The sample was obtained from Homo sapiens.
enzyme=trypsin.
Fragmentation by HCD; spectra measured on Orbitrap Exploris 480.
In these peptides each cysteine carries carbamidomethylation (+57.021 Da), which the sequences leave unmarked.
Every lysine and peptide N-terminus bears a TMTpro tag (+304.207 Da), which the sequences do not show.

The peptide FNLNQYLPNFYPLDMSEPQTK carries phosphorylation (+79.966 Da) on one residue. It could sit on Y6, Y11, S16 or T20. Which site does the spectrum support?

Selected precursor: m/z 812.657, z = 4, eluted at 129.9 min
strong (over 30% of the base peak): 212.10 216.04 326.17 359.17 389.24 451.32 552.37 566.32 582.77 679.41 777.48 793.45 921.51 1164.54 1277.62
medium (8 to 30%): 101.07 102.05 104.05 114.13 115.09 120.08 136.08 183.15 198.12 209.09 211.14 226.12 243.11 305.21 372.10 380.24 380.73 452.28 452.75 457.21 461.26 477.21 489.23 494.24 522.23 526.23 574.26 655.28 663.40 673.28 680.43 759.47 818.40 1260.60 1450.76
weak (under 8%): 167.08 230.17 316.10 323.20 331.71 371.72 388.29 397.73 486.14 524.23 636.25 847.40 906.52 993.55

Ion(s) b6 at 1164.54 and b7 at 1277.62: match for Y6, no match for Y11. Y6, not S16, is consistent with y6 at 993.55, b6 at 1164.54 and b7 at 1277.62. Putting the modification on Y6 matches y4++ at 389.24, y2 at 552.37 and y4 at 777.48; putting it on T20 does not. The location is Y6: FNLNQY(+79.97)LPNFYPLDMSEPQTK.

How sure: 99%
Marked peaks:
mz,ion
777.48,y4
552.37,y2
389.24,y4++
451.32,y1
326.17,int. PLD
359.17,int. PNF
1277.62,b7
212.10,int. PN
679.41,b3
1164.54,b6
793.45,b4
566.32,b2
216.04,immonium Y(ph)
921.51,b5
136.08,immonium Y
380.24,y4-H2O++
226.12,int. PQ
120.08,immonium F
452.28,b1
104.05,immonium M
183.15,int. LP-CO
101.07,immonium Q
380.73,y4-NH3++
663.40,y3-NH3
673.28,int. PLDMSE
1260.60,b7-NH3
680.43,y3
305.21,intact tag
198.12,int. PQ-CO
243.11,int. NQ
102.05,immonium E
489.23,int. YPLD
211.14,int. LP
457.21,int. PLDM
372.10,int. QY(+79.97)
522.23,int. PNFY
759.47,y4-H2O
331.71,y3-H2O++
993.55,y6
906.52,y5
486.14,int. NQY(+79.97)